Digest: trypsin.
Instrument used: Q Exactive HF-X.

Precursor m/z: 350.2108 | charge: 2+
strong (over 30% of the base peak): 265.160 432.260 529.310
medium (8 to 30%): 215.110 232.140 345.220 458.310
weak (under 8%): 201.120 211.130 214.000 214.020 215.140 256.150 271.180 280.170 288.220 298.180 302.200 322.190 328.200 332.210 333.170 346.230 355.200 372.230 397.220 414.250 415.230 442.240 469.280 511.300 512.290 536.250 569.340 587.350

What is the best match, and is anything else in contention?
1) GLPSIGR, fairly confident, 90%
2) AVPSLGR, doubtful, 5%
More than one sequence is compatible with the scan.

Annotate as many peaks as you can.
{"y2": 232.140, "y3": 345.220, "y4": 432.260, "y5": 529.310, "y5(2+)": 265.160, "b4": 355.200, "y2-17": 215.110, "y3-17": 328.200, "y4-18": 414.250, "y4-17": 415.230, "y5-18": 511.300, "y5-17": 512.290, "y5-18(2+)": 256.150, "internal LPS": 298.180}